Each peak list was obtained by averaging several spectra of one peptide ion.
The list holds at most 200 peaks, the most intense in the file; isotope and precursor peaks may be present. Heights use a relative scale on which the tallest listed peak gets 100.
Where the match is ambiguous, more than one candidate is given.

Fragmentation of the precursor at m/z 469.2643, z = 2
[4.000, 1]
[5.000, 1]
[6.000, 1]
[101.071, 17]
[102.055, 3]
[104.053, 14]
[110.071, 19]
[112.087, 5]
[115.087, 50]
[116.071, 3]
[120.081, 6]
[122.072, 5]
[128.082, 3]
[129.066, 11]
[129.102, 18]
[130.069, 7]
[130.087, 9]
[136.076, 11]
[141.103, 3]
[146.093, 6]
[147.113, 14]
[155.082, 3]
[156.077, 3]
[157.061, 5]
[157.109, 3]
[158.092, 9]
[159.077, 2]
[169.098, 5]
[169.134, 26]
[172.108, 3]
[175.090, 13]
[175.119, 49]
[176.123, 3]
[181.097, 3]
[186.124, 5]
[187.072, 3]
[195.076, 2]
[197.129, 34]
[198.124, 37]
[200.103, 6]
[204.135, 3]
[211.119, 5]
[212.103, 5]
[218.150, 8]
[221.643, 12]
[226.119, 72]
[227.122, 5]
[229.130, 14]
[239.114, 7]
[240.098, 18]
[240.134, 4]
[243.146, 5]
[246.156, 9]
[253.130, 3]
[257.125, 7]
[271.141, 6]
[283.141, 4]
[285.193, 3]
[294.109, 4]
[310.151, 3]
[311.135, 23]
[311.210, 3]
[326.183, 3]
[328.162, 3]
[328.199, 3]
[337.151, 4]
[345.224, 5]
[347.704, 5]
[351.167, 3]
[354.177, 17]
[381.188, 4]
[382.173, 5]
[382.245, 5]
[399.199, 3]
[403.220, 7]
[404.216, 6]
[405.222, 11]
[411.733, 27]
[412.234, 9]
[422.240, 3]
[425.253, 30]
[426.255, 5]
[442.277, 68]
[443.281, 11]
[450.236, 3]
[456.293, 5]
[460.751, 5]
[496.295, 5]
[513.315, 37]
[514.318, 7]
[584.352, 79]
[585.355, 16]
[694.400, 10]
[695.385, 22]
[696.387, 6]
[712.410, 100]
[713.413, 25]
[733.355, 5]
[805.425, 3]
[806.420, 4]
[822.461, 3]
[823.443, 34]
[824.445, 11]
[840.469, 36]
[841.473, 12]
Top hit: PQQAAPVAR 99%
Modified residues: none; Elemental formula: C40H68N14O12; Calculated monoisotopic mass: 936.5141 Da; Species: Escherichia coli; Residues the ladder does not order: none
Ion assignments:
immonium Q	101.071
immonium R-NH3	112.087
int AP-CO	141.103
y1-H2O	157.109
y1-NH3	158.092
int AP	169.098
int PV-CO	169.134
int QA-CO	172.108
y1	175.119
y1 M+1	176.123
int PV	197.129
a2	198.124
int QA	200.103
y4^2+	221.643
b2	226.119
b2 M+1	227.122
y2-NH3	229.130
int AAP	240.134
y2	246.156
int QQ	257.125
int QAA	271.141
a3	326.183
int QQA	328.162
y3-NH3	328.199
b3-NH3	337.151
y3	345.224
b3	354.177
int QQAA	399.199
y4-NH3	425.253
y4-NH3 M+1	426.255
y4	442.277
y4 M+1	443.281
precursor-NH3^2+	460.751
y5	513.315
y5 M+1	514.318
y6	584.352
y6 M+1	585.355
y7-NH3	695.385
y7-NH3 M+1	696.387
y7	712.410
y7 M+1	713.413
y8-NH3	823.443
y8-NH3 M+1	824.445
y8	840.469
y8 M+1	841.473

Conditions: The sample material stems from Escherichia coli. Dissociation method: HCD.